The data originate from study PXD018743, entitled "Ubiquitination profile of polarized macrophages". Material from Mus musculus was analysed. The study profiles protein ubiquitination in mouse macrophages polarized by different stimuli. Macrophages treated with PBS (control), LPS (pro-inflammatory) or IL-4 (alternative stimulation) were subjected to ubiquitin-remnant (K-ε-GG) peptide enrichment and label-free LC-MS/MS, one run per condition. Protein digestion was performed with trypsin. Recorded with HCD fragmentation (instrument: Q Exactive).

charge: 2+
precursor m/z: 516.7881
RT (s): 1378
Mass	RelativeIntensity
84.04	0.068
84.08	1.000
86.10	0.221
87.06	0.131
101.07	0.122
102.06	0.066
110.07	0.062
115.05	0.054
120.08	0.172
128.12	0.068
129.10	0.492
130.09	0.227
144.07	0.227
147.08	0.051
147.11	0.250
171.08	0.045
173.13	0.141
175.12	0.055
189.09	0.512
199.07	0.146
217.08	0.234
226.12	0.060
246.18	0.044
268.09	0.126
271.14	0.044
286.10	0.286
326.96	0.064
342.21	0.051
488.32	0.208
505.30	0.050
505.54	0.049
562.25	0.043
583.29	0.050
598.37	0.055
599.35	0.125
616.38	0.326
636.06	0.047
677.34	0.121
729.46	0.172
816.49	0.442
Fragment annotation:
- y(1) +K, 147.11
- y(2) +V, 246.18
- y(3) +K(gg), 488.32
- y(4) +Q, 616.38
- y(5) +L, 729.46
- y(6) +S, 816.49
- b(2) +DT, 217.08
- y(1)-H2O, 129.10
- y(1)-NH3, 130.09
- y(4)-H2O, 598.37
- y(4)-NH3, 599.35
- b(2)-H2O, 199.07
- b(3)-H2O, 286.10
- a(2), 189.09
- K(gg)V internal, 342.21
- imm(Q-NH3), 84.04
- imm(K-NH3), 84.08
- imm(L/I), 86.10
- imm(Q), 101.07
First choice: DTSLQK(gg)VK
Probability correct: 0.99
Runners-up: none found
Modifications: a diglycine remnant of ubiquitin on K6
Chemical formula: C43H77N13O16
Precursor mass error: +0.5 ppm
Matched intensity: 74%
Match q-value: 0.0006
Protein: GATOR2 complex protein WDR59 (Wdr59, Q8C0M0)
Location: 467-474
Protein's organism: Mus musculus
Residues whose order the peaks leave open: D1-T2